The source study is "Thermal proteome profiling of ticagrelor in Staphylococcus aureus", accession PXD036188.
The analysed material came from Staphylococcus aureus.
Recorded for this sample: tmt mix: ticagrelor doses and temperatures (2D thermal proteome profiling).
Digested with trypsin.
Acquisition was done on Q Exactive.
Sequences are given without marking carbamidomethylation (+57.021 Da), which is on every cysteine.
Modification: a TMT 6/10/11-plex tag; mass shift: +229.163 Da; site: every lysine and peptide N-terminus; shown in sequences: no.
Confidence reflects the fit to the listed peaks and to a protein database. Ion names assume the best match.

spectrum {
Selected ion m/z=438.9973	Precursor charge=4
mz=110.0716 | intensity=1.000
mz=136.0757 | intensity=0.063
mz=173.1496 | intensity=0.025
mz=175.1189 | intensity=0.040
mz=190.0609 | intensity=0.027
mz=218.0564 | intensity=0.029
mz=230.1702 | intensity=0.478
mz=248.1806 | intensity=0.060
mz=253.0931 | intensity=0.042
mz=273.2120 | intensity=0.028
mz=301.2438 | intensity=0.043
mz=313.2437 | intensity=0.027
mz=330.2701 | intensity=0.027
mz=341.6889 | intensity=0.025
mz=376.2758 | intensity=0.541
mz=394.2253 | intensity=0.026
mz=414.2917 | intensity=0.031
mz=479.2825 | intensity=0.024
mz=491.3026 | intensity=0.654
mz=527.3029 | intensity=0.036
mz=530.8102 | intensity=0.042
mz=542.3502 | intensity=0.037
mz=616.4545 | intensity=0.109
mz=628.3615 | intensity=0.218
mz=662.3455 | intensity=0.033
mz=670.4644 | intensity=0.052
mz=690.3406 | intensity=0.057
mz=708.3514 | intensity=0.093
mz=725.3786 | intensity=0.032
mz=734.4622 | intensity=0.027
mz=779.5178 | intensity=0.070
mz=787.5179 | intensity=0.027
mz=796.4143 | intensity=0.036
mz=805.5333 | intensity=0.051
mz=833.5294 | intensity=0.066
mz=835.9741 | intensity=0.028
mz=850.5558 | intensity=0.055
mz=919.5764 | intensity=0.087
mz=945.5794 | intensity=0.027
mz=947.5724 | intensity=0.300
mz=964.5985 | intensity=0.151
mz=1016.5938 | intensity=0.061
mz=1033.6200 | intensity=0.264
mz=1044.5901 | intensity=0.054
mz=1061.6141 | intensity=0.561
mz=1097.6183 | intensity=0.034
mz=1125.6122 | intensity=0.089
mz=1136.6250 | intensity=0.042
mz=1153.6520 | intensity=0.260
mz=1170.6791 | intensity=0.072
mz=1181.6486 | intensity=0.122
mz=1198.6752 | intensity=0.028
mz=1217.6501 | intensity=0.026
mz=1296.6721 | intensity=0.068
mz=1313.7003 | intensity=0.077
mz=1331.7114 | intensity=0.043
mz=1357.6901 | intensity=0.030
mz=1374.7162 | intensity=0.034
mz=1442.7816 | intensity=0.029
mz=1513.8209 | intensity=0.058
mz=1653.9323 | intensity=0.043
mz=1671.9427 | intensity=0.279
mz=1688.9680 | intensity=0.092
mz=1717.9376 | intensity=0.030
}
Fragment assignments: 376.28 y1; 491.30 y2; 628.36 y3; 734.46 b2; 1125.61 b5; 725.38 y4-NH3; 670.46 b2-CH4SO; 833.53 b3-CH4SO; 947.57 b4-CH4SO; 1061.61 b5-CH4SO; 1198.68 b6-CH4SO; 1313.70 b7-CH4SO; 1097.62 a5; 110.07 immonium H; 136.08 immonium Y; 230.17 intact tag
Call: M[Oxidation]KYNNHDK
Confidence in the match: almost certain, 99%
Close rivals: none close
Mods: oxidation on M1 | Error: +0.2 ppm | Share of listed intensity explained: 58% | Bond coverage: 4 of 7 | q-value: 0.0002 | Source protein: HTH-type transcriptional regulator SarS (sarS, Q7A2Y8) | Residues: 1-8 | Precursor neutral mass: 1751.960 Da | Residues whose order the peaks leave open: M1-K2, Y3-N5